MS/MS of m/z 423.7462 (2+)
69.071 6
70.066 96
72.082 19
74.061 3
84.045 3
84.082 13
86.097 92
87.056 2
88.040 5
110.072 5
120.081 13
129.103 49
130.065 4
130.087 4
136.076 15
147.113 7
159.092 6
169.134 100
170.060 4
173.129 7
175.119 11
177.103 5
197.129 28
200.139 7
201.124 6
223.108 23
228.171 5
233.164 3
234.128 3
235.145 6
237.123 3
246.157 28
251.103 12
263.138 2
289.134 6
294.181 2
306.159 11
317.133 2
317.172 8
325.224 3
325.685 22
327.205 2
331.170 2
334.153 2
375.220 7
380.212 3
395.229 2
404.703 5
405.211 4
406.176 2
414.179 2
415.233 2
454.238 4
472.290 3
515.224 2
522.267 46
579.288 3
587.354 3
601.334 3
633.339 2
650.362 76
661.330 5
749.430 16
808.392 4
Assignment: PVKFEAR
Assignment confidence: 0.98
Mods: none
Precursor error: +2.3 ppm
Intensity explained: 60%
Cleavages seen: 6 of 6
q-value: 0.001
Protein: 5'-3' exoribonuclease 1 (XRN1, P22147)
Residues: 1020-1026
Precursor neutral mass: 845.478 Da
Order not shown by the fragments: none
Annotation:
P immonium	70.07
V immonium	72.08
E-H2O immonium	84.05
K-NH3 immonium	84.08
F immonium	120.08
a2	169.13
y1	175.12
b2	197.13
int(VK)	228.17
y2	246.16
y5-NH3(2+)	317.17
b3	325.22
y5(2+)	325.69
y6(2+)	375.22
int(KFE)	405.21
precursor-NH3(2+)	415.23
b4	472.29
y4	522.27
b5	601.33
y5-NH3	633.34
y5	650.36
y6	749.43

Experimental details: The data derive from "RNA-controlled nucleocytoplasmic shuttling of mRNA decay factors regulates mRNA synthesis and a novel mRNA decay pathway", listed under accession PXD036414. Derived from Saccharomyces cerevisiae. Sample details: treatment: anti-FLAG pull-down (bait Xrn1-FLAG); extract: SDS-PAGE in-gel tryptic digest. Enzymatic digestion was performed using trypsin. The spectra come from Q Exactive, and fragmentation was by HCD.